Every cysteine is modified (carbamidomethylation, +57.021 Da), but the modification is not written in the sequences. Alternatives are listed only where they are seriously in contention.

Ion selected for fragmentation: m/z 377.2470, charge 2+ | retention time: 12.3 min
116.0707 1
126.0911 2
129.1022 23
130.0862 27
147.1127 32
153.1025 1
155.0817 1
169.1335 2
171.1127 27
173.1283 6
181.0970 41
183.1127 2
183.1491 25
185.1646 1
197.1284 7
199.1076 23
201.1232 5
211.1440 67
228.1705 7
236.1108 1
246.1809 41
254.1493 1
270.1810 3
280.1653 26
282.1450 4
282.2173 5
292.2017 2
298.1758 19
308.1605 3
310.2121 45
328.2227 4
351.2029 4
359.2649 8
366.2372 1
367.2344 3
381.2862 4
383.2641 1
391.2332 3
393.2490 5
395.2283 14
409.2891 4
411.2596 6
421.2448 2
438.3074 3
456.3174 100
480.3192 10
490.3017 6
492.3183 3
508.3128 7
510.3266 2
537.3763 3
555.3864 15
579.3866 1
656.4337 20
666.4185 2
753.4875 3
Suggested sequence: TPVIPVK (65%) or PTVIPVK (30%)
Observed mass: 752.479 Da
Ions assigned (top candidate): 456.3174 is y4; 211.1440 is int. IP; 310.2121 is int. PVI; 181.0970 is b2-H2O; 246.1809 is y2; 147.1127 is y1; 171.1127 is a2; 130.0862 is y1-NH3; 280.1653 is b3-H2O; 183.1491 is int. IP-CO; 199.1076 is b2; 129.1022 is y1-H2O; 298.1758 is b3; 555.3864 is y5; 480.3192 is a5; 508.3128 is b5; 197.1284 is int. PV; 228.1705 is y2-H2O; 490.3017 is b5-H2O; 411.2596 is b4; 393.2490 is b4-H2O; 753.4875 is prec; 438.3074 is y4-H2O; 270.1810 is a3; 169.1335 is int. PV-CO; 383.2641 is a4

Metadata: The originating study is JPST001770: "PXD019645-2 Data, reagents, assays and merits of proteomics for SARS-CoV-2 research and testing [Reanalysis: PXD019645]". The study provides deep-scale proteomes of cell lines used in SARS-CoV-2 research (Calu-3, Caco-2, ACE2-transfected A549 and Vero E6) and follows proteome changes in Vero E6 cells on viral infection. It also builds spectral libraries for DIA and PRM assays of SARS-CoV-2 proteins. Enzyme: trypsin. Source instrument: Orbitrap Fusion Lumos.